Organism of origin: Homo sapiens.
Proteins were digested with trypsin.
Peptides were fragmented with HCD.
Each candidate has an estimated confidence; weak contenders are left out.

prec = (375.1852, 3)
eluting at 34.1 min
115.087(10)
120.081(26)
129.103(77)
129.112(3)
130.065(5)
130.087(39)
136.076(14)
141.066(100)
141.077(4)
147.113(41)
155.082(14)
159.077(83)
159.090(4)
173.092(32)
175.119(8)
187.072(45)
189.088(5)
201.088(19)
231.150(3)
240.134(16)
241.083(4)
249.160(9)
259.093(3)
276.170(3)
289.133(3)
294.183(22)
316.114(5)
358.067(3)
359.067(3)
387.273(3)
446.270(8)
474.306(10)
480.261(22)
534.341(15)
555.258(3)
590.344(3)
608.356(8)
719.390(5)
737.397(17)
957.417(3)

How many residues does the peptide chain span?
The peptide is 9 residues long.

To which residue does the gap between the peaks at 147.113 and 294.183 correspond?
Spacing 147.070 -> phenylalanine (F), residue mass 147.068.

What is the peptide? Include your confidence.
ADAEEKWFK
Probability: 99%
Other possibilities: none

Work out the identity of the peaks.
immonium F: 120.081
y1-H2O: 129.103
y1-NH3: 130.087
y1: 147.113
a2: 159.077
immonium W: 159.090
internal-AE-CO: 173.092
b2: 187.072
internal-AE: 201.088
internal-EE-H2O: 241.083
internal-EE: 259.093
y2-H2O: 276.170
y2: 294.183
internal-DAE: 316.114
y3: 480.261
y4-H2O: 590.344
y4: 608.356
y5-H2O: 719.390
y5: 737.397

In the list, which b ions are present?
b2.

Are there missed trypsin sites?
1, on the C-terminal side of K6.

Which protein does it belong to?
Serine/Arginine-related protein 53 (RSRC1, Q96IZ7), residues 310 to 318.